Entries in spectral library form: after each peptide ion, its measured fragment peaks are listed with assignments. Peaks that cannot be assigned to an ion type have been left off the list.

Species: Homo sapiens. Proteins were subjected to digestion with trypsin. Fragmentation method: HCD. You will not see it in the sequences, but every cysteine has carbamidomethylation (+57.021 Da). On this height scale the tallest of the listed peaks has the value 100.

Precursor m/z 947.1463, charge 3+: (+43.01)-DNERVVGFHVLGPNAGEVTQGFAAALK
110.071=82.5 <immonium H>
120.080=40.2 <immonium F>
147.113=29.5 <y(1)>
260.198=32.3 <y(2)>
331.237=14.9 <y(3)>
402.277=17.6 <y(4)>
473.309=15.7 <y(5)>
677.407=20.2 <y(7)>
683.863=29.3 <b(12)^2>
737.391=48.7 <y(15)^2>
789.400=35.9 <b(14)^2>
906.513=37.6 <y(9)>
931.492=15.9 <y(19)-18^2>
940.513=19.1 <y(19)^2>
941.488=100.0 <prec-17^3>
1110.549=45.0 <b(21)^2>
1191.636=60.0 <y(12)>
1530.801=96.1 <y(16)>
Confidence: 98%